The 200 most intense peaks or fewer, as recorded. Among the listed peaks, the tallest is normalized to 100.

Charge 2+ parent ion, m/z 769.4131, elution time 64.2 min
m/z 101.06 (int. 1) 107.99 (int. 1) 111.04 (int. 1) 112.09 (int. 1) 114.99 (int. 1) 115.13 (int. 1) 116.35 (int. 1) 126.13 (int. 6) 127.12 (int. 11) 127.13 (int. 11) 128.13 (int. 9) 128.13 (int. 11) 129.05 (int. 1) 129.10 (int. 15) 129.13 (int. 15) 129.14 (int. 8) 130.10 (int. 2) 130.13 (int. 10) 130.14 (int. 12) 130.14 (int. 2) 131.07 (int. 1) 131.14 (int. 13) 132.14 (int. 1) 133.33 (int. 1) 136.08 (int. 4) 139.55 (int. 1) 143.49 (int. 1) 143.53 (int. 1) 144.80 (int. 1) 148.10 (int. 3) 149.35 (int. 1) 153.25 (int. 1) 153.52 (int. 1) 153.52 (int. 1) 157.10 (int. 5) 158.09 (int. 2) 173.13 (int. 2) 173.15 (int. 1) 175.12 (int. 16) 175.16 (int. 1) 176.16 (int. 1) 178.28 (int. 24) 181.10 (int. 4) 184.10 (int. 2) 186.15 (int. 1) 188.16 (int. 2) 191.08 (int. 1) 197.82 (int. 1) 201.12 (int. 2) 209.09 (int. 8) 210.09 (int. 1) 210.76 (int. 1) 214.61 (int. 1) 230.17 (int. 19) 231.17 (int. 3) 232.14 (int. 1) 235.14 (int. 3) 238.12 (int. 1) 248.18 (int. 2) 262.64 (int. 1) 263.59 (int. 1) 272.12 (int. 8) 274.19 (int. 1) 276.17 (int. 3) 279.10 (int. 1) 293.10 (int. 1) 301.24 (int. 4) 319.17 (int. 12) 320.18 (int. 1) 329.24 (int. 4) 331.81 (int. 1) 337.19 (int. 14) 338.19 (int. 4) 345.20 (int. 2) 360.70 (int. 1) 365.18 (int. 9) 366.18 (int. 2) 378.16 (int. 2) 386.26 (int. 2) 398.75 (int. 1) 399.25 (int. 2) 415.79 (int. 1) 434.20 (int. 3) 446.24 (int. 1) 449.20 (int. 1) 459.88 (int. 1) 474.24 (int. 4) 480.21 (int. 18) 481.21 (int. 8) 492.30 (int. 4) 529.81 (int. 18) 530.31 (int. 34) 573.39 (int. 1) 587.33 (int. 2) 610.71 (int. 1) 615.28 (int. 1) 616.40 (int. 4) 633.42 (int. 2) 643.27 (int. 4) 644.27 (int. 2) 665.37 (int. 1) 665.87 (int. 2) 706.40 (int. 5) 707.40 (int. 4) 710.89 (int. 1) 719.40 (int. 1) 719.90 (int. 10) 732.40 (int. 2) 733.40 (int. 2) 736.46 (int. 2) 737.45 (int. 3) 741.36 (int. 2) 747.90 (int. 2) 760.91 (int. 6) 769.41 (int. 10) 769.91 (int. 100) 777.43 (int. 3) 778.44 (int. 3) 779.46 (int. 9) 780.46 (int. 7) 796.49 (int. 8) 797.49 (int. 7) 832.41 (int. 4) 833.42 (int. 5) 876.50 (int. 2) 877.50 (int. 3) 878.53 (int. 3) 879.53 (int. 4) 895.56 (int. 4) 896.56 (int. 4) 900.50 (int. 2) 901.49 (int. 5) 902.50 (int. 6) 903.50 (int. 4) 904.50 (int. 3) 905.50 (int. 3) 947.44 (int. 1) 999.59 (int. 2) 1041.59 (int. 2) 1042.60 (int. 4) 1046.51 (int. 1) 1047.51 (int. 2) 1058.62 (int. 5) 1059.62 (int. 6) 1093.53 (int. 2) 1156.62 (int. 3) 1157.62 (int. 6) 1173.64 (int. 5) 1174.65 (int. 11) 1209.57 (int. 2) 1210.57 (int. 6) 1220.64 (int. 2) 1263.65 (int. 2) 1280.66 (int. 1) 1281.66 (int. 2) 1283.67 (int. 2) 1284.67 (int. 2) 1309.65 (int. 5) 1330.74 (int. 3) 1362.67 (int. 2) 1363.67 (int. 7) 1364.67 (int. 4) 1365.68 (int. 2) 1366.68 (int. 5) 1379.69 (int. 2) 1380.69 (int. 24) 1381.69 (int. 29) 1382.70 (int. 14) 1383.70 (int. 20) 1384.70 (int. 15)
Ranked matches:
* [TMT6plex]-VYVDAVK[Succinyl]DSGR	0.40
Measured neutral mass: 1536.812 Da
Interpreted peaks: 230.17: whole tag; 175.12: y1; 129.13: reporter ion; 131.14: reporter ion; 130.14: reporter ion; 319.17: y3; 128.13: reporter ion; 127.13: reporter ion; 127.12: reporter ion; 130.13: reporter ion; 128.13: reporter ion; 129.14: reporter ion; 126.13: reporter ion; 706.40: b4; 329.24: b1; 301.24: a1; 832.41: y7; 136.08: imm(Y); 492.30: b2; 707.40: b4 isotope; 231.17: whole tag isotope; 777.43: b5; 434.20: y4; 158.09: y1-NH3; 876.50: b6; 1209.57: y10; 1047.51: y9 isotope; 130.14: reporter ion; 1046.51: y9; 947.44: y8; 232.14: y2; 320.18: y3 isotope; 112.09: imm(R-NH3); 132.14: reporter ion isotope

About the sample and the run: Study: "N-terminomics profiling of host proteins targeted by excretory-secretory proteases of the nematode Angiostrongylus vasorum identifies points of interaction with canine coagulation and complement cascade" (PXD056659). The study covers Canis lupus familiaris and Angiostrongylus vasorum. Sample details: material: serum; health: healthy; tmt channels: Angiostrongylus vasorum ESP-treated and PBS control, 5 dogs each; extract: post-polymer N-terminal peptides (TAILS). Digestion was done with trypsin. Fragmentation: HCD; instrument: Orbitrap Fusion Lumos.